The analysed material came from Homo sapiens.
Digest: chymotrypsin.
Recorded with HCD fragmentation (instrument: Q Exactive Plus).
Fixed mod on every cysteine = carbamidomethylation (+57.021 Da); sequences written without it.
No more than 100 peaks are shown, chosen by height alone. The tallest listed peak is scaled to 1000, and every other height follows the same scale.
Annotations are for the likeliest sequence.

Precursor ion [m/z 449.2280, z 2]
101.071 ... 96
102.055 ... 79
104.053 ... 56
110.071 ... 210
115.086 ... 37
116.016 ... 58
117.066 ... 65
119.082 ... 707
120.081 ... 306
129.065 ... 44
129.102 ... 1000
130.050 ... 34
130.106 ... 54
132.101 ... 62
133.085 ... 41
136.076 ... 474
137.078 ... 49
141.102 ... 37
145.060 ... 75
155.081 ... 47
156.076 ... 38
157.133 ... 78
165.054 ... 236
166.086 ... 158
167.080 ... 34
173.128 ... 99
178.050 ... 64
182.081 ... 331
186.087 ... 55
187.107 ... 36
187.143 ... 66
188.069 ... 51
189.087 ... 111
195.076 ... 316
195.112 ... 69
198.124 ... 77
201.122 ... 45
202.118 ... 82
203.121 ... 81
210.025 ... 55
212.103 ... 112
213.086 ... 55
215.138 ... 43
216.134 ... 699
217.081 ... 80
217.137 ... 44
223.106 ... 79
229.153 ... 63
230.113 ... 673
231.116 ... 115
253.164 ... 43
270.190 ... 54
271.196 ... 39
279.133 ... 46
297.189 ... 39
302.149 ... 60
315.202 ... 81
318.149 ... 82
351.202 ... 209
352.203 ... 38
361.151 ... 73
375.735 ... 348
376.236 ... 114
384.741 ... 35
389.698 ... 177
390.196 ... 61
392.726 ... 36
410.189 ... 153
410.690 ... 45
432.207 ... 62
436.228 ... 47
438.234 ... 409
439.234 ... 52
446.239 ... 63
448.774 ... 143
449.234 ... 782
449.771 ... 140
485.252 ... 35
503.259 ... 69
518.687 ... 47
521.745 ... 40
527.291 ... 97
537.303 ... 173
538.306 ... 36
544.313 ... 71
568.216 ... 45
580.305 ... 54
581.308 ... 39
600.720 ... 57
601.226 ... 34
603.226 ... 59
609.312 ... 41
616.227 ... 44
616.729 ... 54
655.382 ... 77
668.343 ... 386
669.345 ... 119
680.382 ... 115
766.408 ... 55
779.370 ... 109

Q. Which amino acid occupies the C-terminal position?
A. Phenylalanine, i.e. F.

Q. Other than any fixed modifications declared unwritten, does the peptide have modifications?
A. Modifications to report: none.

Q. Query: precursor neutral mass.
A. 896.441 Da; that is (m/z − 1.00728) times 2.

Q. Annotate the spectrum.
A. 101.071 immonium Q; 104.053 immonium M; 120.081 immonium F; 166.086 y1; 202.118 a2; 212.103 b2-H2O; 213.086 b2-NH3; 223.106 y2; 230.113 b2; 231.116 b2 iso1; 297.189 internal VSK-H2O; 315.202 internal VSK; 318.149 internal MVS; 351.202 y3; 352.203 y3 iso1; 361.151 b3; 389.698 y7-H2O²⁺; 438.234 y4; 439.234 y4 iso1; 446.239 internal MVSK; 537.303 y5; 538.306 y5 iso1; 668.343 y6; 669.345 y6 iso1; 779.370 y7-NH3

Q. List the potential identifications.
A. TQMVSKGF
Probability: 0.99

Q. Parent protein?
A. Trifunctional enzyme subunit alpha, mitochondrial (HADHA, P40939), residues 620 to 627.

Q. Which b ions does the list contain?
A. b2 and b3.